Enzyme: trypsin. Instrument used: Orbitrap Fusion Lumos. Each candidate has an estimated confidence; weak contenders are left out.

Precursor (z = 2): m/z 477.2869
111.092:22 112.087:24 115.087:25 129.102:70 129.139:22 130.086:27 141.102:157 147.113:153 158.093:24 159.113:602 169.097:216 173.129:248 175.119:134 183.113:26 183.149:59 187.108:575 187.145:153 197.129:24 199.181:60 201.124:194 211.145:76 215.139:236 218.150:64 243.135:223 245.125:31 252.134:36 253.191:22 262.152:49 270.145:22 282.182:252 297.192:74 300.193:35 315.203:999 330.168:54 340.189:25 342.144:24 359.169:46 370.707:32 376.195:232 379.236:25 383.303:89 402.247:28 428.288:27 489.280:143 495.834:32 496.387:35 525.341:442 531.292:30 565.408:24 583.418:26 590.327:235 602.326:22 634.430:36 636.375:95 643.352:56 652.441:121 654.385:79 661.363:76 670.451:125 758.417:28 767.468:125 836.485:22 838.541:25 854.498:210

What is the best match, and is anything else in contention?
VSLEPLPAK
Estimated confidence: 0.99

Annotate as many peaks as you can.
147.113 -> y1, 218.150 -> y2, 315.203 -> y3, 428.288 -> y4, 525.341 -> y5, 654.385 -> y6, 767.468 -> y7, 854.498 -> y8, 187.108 -> b2, 300.193 -> b3, 129.102 -> y1-H2O, 130.086 -> y1-NH3, 201.124 -> y2-NH3, 297.192 -> y3-H2O, 636.375 -> y6-H2O, 836.485 -> y8-H2O, 169.097 -> b2-H2O, 282.182 -> b3-H2O, 159.113 -> a2, 183.149 -> int. PL-CO, 211.145 -> int. PL, 215.139 -> int. LE-CO, 243.135 -> int. LE, 330.168 -> int. SLE, 340.189 -> int. LEP, 379.236 -> int. PLPA

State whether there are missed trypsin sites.
No missed cleavages.

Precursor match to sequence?
With a calculated m/z of 477.2869, the error comes to -0.1 ppm.

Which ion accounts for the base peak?
m/z 315.203 = y3; the last 3 residues (PAK), charge 1+.